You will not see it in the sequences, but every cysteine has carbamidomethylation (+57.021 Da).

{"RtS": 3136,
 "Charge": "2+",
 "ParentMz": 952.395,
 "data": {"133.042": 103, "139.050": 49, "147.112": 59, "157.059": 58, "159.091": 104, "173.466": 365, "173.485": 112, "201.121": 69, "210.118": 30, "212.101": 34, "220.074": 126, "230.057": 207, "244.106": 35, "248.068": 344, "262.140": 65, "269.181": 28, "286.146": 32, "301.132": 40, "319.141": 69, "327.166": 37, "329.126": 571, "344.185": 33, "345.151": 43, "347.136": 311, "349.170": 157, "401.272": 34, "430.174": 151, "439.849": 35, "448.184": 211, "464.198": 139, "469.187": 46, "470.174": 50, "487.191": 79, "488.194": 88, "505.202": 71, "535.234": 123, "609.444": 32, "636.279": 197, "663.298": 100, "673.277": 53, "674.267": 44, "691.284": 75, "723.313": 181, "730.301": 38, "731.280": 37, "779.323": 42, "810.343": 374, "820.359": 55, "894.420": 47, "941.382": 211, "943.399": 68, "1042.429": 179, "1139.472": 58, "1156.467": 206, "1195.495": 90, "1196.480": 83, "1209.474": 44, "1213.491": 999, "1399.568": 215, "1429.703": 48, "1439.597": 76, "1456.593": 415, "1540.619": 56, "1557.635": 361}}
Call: CSVTGWGNTMSSTADSDK
Assignment confidence: 0.99
Monoisotopic mass: 1902.7724 Da
Bonds covered: 16 of 17
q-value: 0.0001
Neutral mass: 1902.775 Da
Residues whose order the peaks leave open: C1-S2
Assignments: {"y12+": 1213.49, "b3-H2O+": 329.13, "y14+": 1456.59, "y8+": 810.34, "y15+": 1557.64, "b2+": 248.07, "b3+": 347.14, "y13+": 1399.57, "y9+": 941.38, "b4+": 448.18, "b2-H2O+": 230.06, "y11+": 1156.47, "y6+": 636.28, "y7+": 723.31, "y10+": 1042.43, "y3+": 349.17, "b4-H2O+": 430.17, "y4+": 464.20, "a2+": 220.07, "y5+": 535.23, "imm W": 159.09, "a1+": 133.04, "b5-H2O+": 487.19, "b6+": 691.28, "b5+": 505.20, "a3+": 319.14, "VT internal": 201.12, "y2+": 262.14, "y1+": 147.11, "y15-NH3+": 1540.62, "b6-H2O+": 673.28, "y15++": 779.32, "GW internal": 244.11}

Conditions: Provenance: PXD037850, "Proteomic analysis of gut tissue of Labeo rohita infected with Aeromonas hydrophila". The analysed material came from Labeo rohita. Recorded for this sample: material: intestine tissue; treatment: vehicle (PBS injection); time: 48 hours post infection. The digest was prepared with trypsin. The fragmentation method was HCD, and the measurements were made on Orbitrap Fusion.